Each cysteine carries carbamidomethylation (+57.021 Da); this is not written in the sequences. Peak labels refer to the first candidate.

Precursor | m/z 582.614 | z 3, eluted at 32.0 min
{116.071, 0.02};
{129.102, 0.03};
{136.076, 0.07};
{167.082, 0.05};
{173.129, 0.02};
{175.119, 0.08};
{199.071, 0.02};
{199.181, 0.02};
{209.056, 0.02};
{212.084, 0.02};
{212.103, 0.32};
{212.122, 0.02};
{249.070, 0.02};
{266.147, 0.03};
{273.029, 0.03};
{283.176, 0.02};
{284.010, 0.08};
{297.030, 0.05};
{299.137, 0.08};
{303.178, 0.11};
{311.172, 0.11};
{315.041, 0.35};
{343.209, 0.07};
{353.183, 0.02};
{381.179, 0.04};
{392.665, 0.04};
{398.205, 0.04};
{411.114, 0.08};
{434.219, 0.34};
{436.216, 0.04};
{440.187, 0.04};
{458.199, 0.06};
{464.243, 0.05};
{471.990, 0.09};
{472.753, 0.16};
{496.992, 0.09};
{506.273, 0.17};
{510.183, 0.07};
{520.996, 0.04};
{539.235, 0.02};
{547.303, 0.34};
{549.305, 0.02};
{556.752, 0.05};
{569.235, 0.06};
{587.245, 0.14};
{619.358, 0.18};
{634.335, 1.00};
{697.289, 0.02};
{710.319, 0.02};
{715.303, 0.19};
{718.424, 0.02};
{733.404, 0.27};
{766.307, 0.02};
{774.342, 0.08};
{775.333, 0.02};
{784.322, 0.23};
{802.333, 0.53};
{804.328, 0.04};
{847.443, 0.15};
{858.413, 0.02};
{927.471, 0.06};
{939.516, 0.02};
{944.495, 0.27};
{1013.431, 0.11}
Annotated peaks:
175.119: y1
212.103: int PN
299.137: int SPN
303.178: y2
311.172: int PNV
392.665: b7-H2O++
398.205: int SPNV
434.219: y3
440.187: b4-H2O
458.199: b4
464.243: y8-NH3++
472.753: y8++
547.303: y4
556.752: b10++
569.235: b5-H2O
587.245: b5
634.335: y5
697.289: b6-H2O
715.303: b6
733.404: y6
774.342: a7
784.322: b7-H2O
802.333: b7
847.443: y7
927.471: y8-NH3
944.495: y8
1013.431: b9
Call: ERDGEQSPNVSLMQR
Conf.: 99%
Matched intensity: 72%
Bond coverage: 11 of 14
From protein: DDB1- and CUL4-associated factor 6 (DCAF6, Q58WW2)
Residues: 330-344

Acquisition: The sample derives from Homo sapiens. The proteins had been digested by trypsin. For these spectra the fragmentation method was HCD.